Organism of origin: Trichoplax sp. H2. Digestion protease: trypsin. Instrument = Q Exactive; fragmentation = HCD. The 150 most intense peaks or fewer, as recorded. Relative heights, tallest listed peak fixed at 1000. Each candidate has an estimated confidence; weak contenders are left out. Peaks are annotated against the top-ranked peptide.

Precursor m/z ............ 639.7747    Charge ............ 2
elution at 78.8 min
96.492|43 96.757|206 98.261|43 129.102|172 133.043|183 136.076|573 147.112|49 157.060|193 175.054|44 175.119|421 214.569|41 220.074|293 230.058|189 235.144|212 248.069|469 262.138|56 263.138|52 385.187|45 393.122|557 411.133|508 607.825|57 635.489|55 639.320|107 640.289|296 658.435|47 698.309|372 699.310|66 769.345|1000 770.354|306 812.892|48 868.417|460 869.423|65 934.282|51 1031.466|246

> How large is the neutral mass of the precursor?
1277.535 Da; that is (m/z − 1.00728) times 2.

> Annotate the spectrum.
175.12 -> y1 +R, 698.31 -> y6, 769.35 -> y7 +A, 868.42 -> y8 +V, 248.07 -> b2 +C(cam)S, 411.13 -> b3 +Y, 230.06 -> b2-H2O, 393.12 -> b3-H2O, 133.04 -> a1, 220.07 -> a2, 235.14 -> internal-YV-CO, 263.14 -> internal-YV, 136.08 -> imm(Y), 699.31 -> y6 iso1, 770.35 -> y7 iso1, 869.42 -> y8 iso1

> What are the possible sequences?
C(cam)SYVAGSYTDR, 0.99

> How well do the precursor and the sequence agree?
theoretical_mz=639.7746; error=+0.2 ppm.

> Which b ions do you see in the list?
b2 and b3.

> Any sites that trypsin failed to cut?
No missed sites.